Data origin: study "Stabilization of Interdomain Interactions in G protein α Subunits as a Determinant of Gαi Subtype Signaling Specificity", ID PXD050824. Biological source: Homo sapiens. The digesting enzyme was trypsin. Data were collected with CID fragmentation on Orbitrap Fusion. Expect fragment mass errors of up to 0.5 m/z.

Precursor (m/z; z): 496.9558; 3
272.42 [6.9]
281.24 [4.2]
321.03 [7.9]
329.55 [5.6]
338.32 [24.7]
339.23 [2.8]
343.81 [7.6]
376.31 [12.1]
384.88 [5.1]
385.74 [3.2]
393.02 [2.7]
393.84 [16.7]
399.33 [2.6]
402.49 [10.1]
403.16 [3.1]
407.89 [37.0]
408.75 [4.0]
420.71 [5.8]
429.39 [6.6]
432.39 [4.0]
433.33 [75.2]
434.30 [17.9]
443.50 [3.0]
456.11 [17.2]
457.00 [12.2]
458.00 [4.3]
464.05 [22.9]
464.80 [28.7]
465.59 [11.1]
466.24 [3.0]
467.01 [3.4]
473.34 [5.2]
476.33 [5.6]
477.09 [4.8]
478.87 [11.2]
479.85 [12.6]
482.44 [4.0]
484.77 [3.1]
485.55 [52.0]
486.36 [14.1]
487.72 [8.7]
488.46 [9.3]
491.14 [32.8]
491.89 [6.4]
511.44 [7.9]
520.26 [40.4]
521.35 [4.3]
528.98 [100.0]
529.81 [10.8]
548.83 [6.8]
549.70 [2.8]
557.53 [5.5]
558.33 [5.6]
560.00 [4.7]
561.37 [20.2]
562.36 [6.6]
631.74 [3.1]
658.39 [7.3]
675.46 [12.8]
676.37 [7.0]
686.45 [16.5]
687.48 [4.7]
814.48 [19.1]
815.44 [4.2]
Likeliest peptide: K(+229.16)AEGAQNQGK(+229.16)
ID confidence: 90%
Also possible: none
Modified residues: a TMT 6/10/11-plex tag on K1 and a TMT 6/10/11-plex tag on K10 | Calculated mass: 1487.8462 Da | Backbone bonds with an ion: 7 of 9 | From protein: Ribosome-binding protein 1 (RRBP1, Q9P2E9) | Protein's organism: Homo sapiens | Precursor neutral mass: 1487.846 Da | Stretches of unproven order: K1-A2, G4-A5
Labelled peaks:
* 528.98 = b8++
* 433.33 = y2
* 520.26 = b8-H2O++ or b8-NH3++
* 407.89 = b6++
* 491.14 = prec-H2O+++
* 464.80 = b7++
* 338.32 = y4++
* 561.37 = y3
* 814.48 = b6
* 434.30 = y2 isotope
* 686.45 = b5
* 675.46 = y4
* 376.31 = y1
* 402.49 = y5++
* 343.81 = b5++
* 676.37 = y4 isotope
* 429.39 = b2
* 562.36 = y3 isotope
* 558.33 = b3
* 687.48 = b5 isotope
* 815.44 = b6 isotope